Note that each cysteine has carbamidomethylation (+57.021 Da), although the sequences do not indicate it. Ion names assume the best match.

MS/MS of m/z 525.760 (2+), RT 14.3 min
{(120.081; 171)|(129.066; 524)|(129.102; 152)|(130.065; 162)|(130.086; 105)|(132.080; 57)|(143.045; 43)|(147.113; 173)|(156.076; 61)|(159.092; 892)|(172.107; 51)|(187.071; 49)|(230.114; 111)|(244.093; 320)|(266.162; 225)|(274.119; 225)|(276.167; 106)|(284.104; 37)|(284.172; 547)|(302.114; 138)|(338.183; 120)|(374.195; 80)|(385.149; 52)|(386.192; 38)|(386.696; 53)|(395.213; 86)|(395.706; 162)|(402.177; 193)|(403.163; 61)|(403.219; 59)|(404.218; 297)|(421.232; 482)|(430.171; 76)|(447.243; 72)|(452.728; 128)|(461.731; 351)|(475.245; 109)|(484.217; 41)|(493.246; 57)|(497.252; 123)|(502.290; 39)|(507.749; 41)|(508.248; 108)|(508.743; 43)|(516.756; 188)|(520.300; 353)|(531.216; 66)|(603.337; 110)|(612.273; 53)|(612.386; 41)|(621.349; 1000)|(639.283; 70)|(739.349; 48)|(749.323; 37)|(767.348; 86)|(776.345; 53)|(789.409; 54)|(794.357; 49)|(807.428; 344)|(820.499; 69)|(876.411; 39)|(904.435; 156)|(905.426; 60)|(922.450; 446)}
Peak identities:
y5 621.349
imm(W) 159.092
y2 284.172
b2 129.066
y3 421.232
y7 922.450
y4 520.300
y7^2 461.731
y6 807.428
b3 244.093
y6^2 404.218
int(DW-CO) 274.119
y2-H2O 266.162
a4 402.177
precursor-H2O^2 516.756
y1 147.113
y6-NH3^2 395.706
y7-H2O 904.435
y1-H2O 129.102
int(DW) 302.114
y7-H2O^2 452.728
y8^2 497.252
int(TVH) 338.183
y5-H2O 603.337
int(TVHH) 475.245
y1-NH3 130.086
y6-H2O^2 395.213
b7 767.348
int(VHH) 374.195
b4 430.171
b5 531.216
int(DWT) 403.163
y7-NH3 905.426
y3-H2O 403.219
b6-H2O 612.273
int(DWT-H2O) 385.149
int(AD) 187.071
a7 739.349
y4-H2O 502.290
Top candidate: GADWTVHHK
Match probability: 99%
Modifications: none
Matched intensity: 84%
Cleavages seen: 8 of 8
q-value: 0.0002
Observed mass: 1049.505 Da

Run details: The peptides result from digestion with trypsin. Instrument: LTQ Orbitrap Elite; fragmentation: HCD.